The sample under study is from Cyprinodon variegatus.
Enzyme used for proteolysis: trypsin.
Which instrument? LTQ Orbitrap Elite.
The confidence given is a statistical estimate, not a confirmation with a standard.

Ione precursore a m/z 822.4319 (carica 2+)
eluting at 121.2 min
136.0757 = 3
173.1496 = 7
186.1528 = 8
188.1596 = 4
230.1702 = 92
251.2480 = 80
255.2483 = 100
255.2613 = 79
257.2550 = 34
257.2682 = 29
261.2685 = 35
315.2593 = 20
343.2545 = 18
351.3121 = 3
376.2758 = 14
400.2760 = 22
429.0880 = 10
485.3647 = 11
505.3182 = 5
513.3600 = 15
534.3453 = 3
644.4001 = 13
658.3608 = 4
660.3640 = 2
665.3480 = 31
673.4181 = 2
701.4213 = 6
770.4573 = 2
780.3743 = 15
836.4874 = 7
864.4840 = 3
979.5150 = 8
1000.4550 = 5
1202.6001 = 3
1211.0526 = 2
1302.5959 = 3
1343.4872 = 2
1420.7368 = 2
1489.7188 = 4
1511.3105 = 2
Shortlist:
1. (+229.16)-IGLMGYN(+0.98)C(+57.02)EK(+229.16): 0.99
Chemical formula: C66[13C]8H120N14[15N]2O21S2 | Precursor mass error: +1.7 ppm | Matched intensity: 41% | Bond coverage: 9 of 9 | Organism: Cyprinodon variegatus | Measured neutral mass: 1642.849 Da | Residues whose order the peaks leave open: none
Peaks accounted for:
136.0757,immonium Y
230.1702,intact tag
315.2593,a1+
343.2545,b1+
376.2758,y1+
400.2760,b2+
485.3647,a3+
505.3182,y2+
513.3600,b3+
644.4001,b4+
665.3480,y3+
701.4213,b5+
780.3743,y4+
836.4874,a6+
864.4840,b6+
979.5150,b7+
1000.4550,y6+